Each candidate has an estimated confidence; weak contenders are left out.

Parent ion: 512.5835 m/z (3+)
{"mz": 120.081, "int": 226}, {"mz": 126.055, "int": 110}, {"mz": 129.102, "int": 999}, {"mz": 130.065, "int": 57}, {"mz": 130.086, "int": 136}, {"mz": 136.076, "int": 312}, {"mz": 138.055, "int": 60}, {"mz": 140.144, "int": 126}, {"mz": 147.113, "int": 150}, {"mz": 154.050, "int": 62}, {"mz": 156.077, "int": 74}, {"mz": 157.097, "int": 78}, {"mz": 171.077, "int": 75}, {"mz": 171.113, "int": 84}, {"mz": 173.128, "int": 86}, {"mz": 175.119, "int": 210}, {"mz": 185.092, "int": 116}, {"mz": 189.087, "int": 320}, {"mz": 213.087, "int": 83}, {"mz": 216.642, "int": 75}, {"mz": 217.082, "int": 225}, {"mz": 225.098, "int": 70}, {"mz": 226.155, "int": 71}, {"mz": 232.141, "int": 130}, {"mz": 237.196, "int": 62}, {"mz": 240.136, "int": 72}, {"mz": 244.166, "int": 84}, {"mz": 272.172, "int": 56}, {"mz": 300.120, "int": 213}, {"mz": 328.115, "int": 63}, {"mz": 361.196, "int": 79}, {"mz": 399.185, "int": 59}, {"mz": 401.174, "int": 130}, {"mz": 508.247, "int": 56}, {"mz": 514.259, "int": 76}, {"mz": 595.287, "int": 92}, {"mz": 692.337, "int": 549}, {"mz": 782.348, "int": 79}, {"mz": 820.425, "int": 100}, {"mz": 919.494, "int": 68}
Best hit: SETPSDVKPSFEGR (99%)
Calculated monoisotopic mass: 1534.7264 Da; Cleavages seen: 8 of 13; Neutral mass: 1534.729 Da
Peak labels:
- 120.081: immonium F
- 175.119: y1+
- 189.087: a2+
- 217.082: b2+
- 232.141: y2+
- 300.120: b3-H2O+
- 399.185: internal PSDV
- 508.247: y4+
- 595.287: y5+
- 692.337: y6+
- 820.425: y7+
- 919.494: y8+

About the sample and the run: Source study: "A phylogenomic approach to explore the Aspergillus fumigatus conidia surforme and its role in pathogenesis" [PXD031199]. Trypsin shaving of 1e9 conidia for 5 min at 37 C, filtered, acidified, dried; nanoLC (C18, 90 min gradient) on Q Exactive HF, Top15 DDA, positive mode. Conditions of this sample: material: conidial surface peptides (trypsin shaving); medium: potato dextrose agar. Digest: trypsin. The instrument was Q Exactive HF.